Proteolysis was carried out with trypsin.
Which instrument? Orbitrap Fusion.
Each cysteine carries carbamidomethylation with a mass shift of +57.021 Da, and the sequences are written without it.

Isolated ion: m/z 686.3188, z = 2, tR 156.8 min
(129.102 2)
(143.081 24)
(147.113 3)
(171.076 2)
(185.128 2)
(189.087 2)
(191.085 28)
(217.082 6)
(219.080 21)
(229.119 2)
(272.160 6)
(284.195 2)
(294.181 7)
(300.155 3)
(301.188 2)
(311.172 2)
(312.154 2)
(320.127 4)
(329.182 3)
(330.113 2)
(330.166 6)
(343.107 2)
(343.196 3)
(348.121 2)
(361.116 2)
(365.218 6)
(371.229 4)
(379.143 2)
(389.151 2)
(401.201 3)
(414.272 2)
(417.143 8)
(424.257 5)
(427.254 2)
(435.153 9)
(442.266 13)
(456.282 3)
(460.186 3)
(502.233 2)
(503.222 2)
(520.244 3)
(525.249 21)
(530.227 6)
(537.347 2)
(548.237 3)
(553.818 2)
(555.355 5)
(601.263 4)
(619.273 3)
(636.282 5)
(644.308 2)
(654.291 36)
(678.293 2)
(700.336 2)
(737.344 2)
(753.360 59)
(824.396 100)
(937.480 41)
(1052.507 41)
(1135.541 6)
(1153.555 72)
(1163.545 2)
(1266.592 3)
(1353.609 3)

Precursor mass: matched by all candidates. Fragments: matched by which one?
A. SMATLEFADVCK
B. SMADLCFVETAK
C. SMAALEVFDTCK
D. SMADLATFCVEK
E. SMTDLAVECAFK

Chosen: E (SMTDLAVECAFK). b and y ions that find a matching peak: 3 for A, 3 for B, 3 for C, 3 for D and 15 for E.

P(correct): 99%
Interpreted peaks:
- y1-H2O, 129.102
- y1, 147.113
- int LA, 185.128
- int TD-CO, 189.087
- a2, 191.085
- int TD, 217.082
- b2, 219.080
- int DL, 229.119
- int LAV, 284.195
- y2, 294.181
- int DLA, 300.155
- int TDL-H2O, 312.154
- b3, 320.127
- int MTD-H2O, 330.113
- int TDL, 330.166
- int ECA-H2O, 343.107
- int MTD, 348.121
- int ECA, 361.116
- y3, 365.218
- int CAF, 379.143
- int VEC, 389.151
- int TDLA, 401.201
- b4-H2O, 417.143
- b4, 435.153
- int AVEC, 460.186
- a5, 520.244
- y4, 525.249
- b5-H2O, 530.227
- b5, 548.237
- b6-H2O, 601.263
- b6, 619.273
- y5-H2O, 636.282
- y5, 654.291
- b7-H2O, 700.336
- y6, 753.360
- y7, 824.396
- y8, 937.480
- y9, 1052.507
- y10-H2O, 1135.541
- y10, 1153.555
- y11-H2O, 1266.592